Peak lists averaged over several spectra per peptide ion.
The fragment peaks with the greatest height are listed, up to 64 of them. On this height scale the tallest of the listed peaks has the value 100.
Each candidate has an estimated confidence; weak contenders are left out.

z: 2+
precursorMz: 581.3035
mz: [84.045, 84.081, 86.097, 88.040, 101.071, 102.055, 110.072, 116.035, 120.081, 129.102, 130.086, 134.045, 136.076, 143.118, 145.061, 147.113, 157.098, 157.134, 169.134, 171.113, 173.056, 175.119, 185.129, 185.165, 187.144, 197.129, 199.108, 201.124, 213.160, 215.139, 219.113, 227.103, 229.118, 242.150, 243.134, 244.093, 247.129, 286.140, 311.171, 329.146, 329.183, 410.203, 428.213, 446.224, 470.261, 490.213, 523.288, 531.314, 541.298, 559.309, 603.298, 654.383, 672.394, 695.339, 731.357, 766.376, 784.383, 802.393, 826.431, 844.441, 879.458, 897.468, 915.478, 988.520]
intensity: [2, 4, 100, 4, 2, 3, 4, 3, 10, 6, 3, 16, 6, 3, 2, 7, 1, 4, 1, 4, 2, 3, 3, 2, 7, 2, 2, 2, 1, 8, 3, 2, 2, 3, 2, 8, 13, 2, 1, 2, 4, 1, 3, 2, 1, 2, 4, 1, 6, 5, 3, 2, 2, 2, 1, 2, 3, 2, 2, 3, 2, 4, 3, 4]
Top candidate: LTGSTVLN(+0.98)GAID, probability 99%
Source protein: Antigen 43 (flu, P39180)
Protein positions: 540-551
Species: Escherichia coli
Residues whose order the peaks leave open: L1-T2, G3-V6, N8-G9
Matched peaks:
y1 134.045
y2 247.129
y5 490.213
y6 603.298
b2 215.139
b6 559.309
b7 672.394
b9 844.441
b10 915.478
y1-H2O 116.035
y2-H2O 229.118
b2-H2O 197.129
b6-H2O 541.298
b7-H2O 654.383
b9-H2O 826.431
b10-H2O 897.468
a2 187.144
a6 531.314
int. GS 145.061
int. AI-CO 157.134
int. N(+0.98)G 173.056
int. AI 185.129
int. VL-CO 185.165
int. TV 201.124
int. VL 213.160
int. GAI 242.150
int. N(+0.98)GA 244.093
int. LN(+0.98)G 286.140
L/I immonium 86.097
D immonium 88.040

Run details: Sample from Escherichia coli. Fragmented using HCD.